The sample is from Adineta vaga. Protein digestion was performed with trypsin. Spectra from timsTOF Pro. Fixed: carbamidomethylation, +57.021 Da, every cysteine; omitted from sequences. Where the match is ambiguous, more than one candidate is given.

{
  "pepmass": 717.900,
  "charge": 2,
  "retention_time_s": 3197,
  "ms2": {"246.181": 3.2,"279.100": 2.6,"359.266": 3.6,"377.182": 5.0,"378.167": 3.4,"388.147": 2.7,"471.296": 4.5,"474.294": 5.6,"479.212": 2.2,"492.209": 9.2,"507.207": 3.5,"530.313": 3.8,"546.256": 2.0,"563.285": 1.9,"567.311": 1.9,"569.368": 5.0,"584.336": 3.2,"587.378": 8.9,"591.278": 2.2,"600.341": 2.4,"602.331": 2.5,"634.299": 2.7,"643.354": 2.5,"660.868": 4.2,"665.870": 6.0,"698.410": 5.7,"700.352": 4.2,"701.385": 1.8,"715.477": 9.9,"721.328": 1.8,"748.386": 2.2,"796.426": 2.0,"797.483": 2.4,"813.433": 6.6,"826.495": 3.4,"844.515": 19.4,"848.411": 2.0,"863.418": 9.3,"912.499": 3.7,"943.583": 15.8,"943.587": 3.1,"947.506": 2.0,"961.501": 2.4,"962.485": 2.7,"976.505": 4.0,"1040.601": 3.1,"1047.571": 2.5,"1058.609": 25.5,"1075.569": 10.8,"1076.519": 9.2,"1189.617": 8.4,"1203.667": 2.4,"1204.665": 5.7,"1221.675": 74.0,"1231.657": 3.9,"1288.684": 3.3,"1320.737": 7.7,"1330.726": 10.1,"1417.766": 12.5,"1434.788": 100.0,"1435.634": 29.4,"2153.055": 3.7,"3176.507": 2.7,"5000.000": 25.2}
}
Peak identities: 246.181 y2; 279.100 int YD; 359.266 y3; 377.182 b3; 378.167 int VYD; 474.294 y4; 492.209 b4; 507.207 int YDVE; 563.285 a5; 569.368 y5-H2O; 587.378 y5; 591.278 b5; 602.331 y10-H2O++; 660.868 y11++; 715.477 y6; 826.495 y7-H2O; 844.515 y7; 848.411 b7; 943.583 y8; 961.501 b8; 1040.601 y9-H2O; 1058.609 y9; 1076.519 b9; 1189.617 b10; 1203.667 y10-H2O; 1221.675 y10; 1288.684 b11; 1320.737 y11; 1434.788 precursor
Match: NVYDVEKLDLVK
Chance of being right: 99%
Other possibilities: none
Monoisotopic mass: 1433.7766 Da; Precursor neutral mass: 1433.785 Da; Residues the ladder does not order: none